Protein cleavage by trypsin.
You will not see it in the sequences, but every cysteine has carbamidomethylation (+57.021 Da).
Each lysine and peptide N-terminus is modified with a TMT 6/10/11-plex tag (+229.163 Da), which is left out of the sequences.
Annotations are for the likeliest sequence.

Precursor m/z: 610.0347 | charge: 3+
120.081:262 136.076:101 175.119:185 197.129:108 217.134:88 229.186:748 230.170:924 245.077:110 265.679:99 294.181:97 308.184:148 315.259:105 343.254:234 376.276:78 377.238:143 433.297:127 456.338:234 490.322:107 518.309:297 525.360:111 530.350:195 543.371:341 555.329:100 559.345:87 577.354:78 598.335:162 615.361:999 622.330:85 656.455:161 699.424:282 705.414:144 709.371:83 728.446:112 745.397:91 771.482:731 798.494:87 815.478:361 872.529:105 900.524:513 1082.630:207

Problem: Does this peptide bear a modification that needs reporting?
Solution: The answer is no.

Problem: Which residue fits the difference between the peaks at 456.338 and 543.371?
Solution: The match is serine (S): gap 87.033, residue mass 87.032.

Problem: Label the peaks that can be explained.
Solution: 175.12 (y(1) +R), 518.31 (y(4) +PVF), 615.36 (y(5) +P), 308.18 (y(5)++), 728.45 (y(6) +L), 815.48 (y(7) +S), 343.25 (b(1) +I), 456.34 (b(2) +L), 543.37 (b(3) +S), 656.46 (b(4) +L), 771.48 (b(5) +D), 900.52 (b(6) +E), 598.34 (y(5)-NH3), 525.36 (b(3)-H2O), 1082.63 (b(8)-H2O), 315.26 (a(1)), 872.53 (a(6)), 197.13 (PV internal), 245.08 (DE internal), 294.18 (PPV internal), 120.08 (imm F), 230.17 (tag ion)

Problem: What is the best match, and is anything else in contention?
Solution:
- ILSLDELSLPPVFR (very strong)

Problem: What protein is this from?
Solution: Twitching motility protein (Synpcc7942_2349, Q31KP0), residues 148 to 161.

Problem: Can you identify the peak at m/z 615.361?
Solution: Peak at m/z 615.361, assigned y(5): the last 5 residues (PPVFR), charge 1+.

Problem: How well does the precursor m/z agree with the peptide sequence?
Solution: The m/z calculates to 610.0309, so the error is +6.2 ppm.

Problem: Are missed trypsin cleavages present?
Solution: None were missed.